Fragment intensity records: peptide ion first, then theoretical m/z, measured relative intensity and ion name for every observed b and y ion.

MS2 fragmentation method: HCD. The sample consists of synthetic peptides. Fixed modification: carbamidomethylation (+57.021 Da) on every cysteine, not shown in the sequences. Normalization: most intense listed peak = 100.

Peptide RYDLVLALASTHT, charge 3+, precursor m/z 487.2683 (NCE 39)
120.066  2 = y1
218.103  1 = b3^2
257.124  62 = y2
315.166  1 = y6^2
320.172  4 = b2
324.179  1 = b5^2
358.172  13 = y3
380.721  2 = b6^2
416.240  1 = b7^2
435.199  97 = b3
445.204  23 = y4
516.241  35 = y5
548.283  94 = b4
602.340  3 = b11^2
629.325  15 = y6
647.351  100 = b5
700.362  10 = y7
760.435  40 = b6
813.446  2 = y8
831.472  26 = b7
944.556  1 = b8

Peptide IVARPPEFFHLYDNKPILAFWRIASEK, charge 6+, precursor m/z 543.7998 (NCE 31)
147.113  14 = y1
213.160  14 = b2
276.155  3 = y2
363.187  5 = y3
434.225  3 = y4
445.248  1 = y7^2
445.259  1 = y11^3
477.610  45 = y12^3
518.782  6 = y8^2
520.308  2 = y13^3
547.309  3 = y5
554.301  16 = y9^2
558.323  15 = y14^3
567.291  6 = b14^3
596.665  3 = y15^3
597.825  11 = b10^2
610.843  52 = y10^2
642.340  2 = b16^3
651.019  10 = y16^3
667.385  21 = y11^2
688.714  10 = y17^3
703.410  2 = y6
715.911  100 = y12^2
734.400  9 = y18^3
850.433  2 = b14^2
889.489  5 = y7
976.025  2 = y16^2
1036.557  5 = y8
1057.583  2 = b9
1107.595  6 = y9
1220.679  6 = y10

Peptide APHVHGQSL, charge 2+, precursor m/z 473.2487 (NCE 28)
110.071  9 = Imm-H
132.102  21 = y1
169.097  24 = b2
219.134  83 = y2
271.645  1 = b5^2
300.156  4 = b6^2
306.156  17 = b3
347.193  3 = y3
364.185  70 = b7^2
389.204  100 = y7^2
404.214  6 = y4
405.224  12 = b4
407.701  73 = b8^2
437.730  97 = y8^2
541.273  28 = y5
542.283  31 = b5
599.305  17 = b6
640.341  19 = y6
727.363  40 = b7
777.400  54 = y7
814.395  11 = b8
874.453  9 = y8

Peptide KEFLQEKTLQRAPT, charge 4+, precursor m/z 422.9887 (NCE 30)
120.066  19 = y1
217.118  35 = y2
258.145  21 = b2
288.155  6 = y3
323.682  3 = b5^2
343.203  3 = y6^2
405.213  100 = b3
444.257  30 = y4
457.775  13 = y8^2
467.933  24 = b11^3
491.612  14 = b12^3
502.774  8 = b8^2
518.297  35 = b4
522.296  18 = y9^2
572.315  33 = y5
586.325  11 = y10^2
646.356  14 = b5
685.399  27 = y6
775.398  4 = b6
786.447  33 = y7
914.542  3 = y8

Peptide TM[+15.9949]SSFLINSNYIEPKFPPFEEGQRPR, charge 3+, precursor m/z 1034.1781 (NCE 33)
175.119  14 = y1
249.090  34 = b2
272.172  10 = y2
307.180  6 = y5^2
336.122  14 = b3
423.154  5 = b4
436.223  6 = y7^2
558.283  17 = y9^2
570.223  6 = b5
606.810  100 = y10^2
613.353  12 = y5
680.344  18 = y11^2
683.307  6 = b6
742.395  8 = y6
792.918  65 = y13^2
857.439  14 = y14^2
995.513  10 = y16^2
1052.534  11 = y17^2
1096.050  10 = y18^2
1153.072  66 = y19^2
1209.614  46 = y20^2
1212.612  17 = y10
1266.156  37 = y21^2
1339.690  19 = y22^2
1383.206  17 = y23^2
1426.722  36 = y24^2
1584.828  8 = y13

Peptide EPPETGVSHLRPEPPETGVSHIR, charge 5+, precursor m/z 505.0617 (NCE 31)
175.119  13 = y1
213.135  12 = y3^2
227.103  100 = b2
256.651  27 = y4^2
257.149  7 = y7^3
288.203  14 = y2
306.185  8 = y5^2
324.155  7 = b3
334.696  13 = y6^2
364.865  4 = y10^3
385.219  18 = y7^2
401.875  5 = b11^3
425.262  20 = y3
434.226  34 = b12^3
477.241  18 = b13^3
498.267  12 = y9^2
509.591  24 = b14^3
512.294  84 = y4
529.958  4 = y14^3
546.793  23 = y10^2
575.645  14 = y15^3
584.957  5 = b16^3
602.309  39 = b11^2
604.655  21 = y16^3
611.267  13 = b6
611.362  13 = y5
618.639  6 = b17^3
637.678  7 = y17^3
650.836  19 = b12^2
656.685  15 = y18^3
668.384  34 = y6
690.368  30 = y19^3
715.357  10 = b13^2
733.382  12 = y20^3
763.884  16 = b14^2
769.432  29 = y7
794.434  8 = y14^2
898.474  10 = y8
906.479  8 = y16^2
955.966  5 = b18^2
995.527  6 = y9

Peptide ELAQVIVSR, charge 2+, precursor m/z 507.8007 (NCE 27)
175.119  5 = y1
237.655  2 = y4^2
243.134  32 = b2
262.151  27 = y2
287.190  1 = y5^2
314.171  7 = b3
351.219  8 = y6^2
361.219  50 = y3
386.737  8 = y7^2
442.230  7 = b4
443.279  2 = y8^2
474.303  100 = y4
541.298  5 = b5
573.372  77 = y5
654.382  1 = b6
701.430  33 = y6
753.451  1 = b7
772.468  52 = y7
885.552  1 = y8